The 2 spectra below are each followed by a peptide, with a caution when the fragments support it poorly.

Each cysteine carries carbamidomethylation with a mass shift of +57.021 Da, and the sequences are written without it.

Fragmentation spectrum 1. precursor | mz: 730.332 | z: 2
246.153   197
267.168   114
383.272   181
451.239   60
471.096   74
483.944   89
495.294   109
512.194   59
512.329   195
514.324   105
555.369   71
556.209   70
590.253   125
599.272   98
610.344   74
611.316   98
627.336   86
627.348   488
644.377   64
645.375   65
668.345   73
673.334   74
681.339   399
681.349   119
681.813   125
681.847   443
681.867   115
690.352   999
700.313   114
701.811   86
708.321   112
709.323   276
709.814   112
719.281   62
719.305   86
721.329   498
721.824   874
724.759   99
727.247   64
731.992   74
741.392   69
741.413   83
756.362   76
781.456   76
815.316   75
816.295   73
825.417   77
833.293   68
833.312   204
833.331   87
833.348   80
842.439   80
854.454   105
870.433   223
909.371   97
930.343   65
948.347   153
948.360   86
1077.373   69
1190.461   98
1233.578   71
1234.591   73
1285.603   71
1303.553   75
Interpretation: RLIEDNEY[+79.9663]TAR
Probability: 98%
Formula: C58H95N18O24P
Monoisotopic mass: 1458.6504 Da
Assigned peaks: 246.153 is y2, 719.281 is y5, 833.312 is y6, 948.347 is y7, 1077.373 is y8, 1190.461 is y9, 1303.553 is y10, 383.272 is b3, 512.329 is b4, 627.348 is b5, 741.392 is b6, 870.433 is b7, 815.316 is y6-H2O, 816.295 is y6-NH3, 930.343 is y7-H2O, 495.294 is b4-NH3, 842.439 is a7, 681.339 is precursor-H3PO4^2, 721.329 is precursor-H2O^2, 721.824 is precursor-NH3^2, 681.847 is precursor-H3PO4^2 iso1

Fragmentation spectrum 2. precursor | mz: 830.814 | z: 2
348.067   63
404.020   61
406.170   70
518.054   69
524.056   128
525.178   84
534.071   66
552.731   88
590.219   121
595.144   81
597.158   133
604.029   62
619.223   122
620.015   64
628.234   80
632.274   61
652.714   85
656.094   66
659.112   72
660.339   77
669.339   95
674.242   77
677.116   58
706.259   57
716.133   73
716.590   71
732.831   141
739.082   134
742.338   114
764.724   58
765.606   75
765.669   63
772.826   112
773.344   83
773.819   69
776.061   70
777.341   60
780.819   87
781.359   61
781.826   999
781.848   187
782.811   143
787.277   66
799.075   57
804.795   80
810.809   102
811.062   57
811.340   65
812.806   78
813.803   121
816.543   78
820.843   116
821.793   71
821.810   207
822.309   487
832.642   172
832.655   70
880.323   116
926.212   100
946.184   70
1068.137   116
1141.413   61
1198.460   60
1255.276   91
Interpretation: QGGYGGSSSSSSY[+79.9663]GSGR
Probability: 50%
Alternative assignments: QGGYGGSSSSSSYGS[+79.9663]GR (confidence 20%); other (confidence 30%)
The doubt is over which residue is modified.
Assigned peaks for the first candidate: 619.223 is y5, 706.259 is y6, 880.323 is y8, 1141.413 is y11, 1198.460 is y12, 628.234 is y13^2, 406.170 is b4, 590.219 is b7-NH3, 781.826 is precursor-H3PO4^2, 821.810 is precursor-H2O^2, 822.309 is precursor-NH3^2

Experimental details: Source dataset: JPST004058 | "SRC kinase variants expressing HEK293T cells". Biological source: Homo sapiens. Experimental condition: strain: HEK293T; material: cell lysate; extract: TiO2 phosphopeptide enrichment. The protease used was trypsin.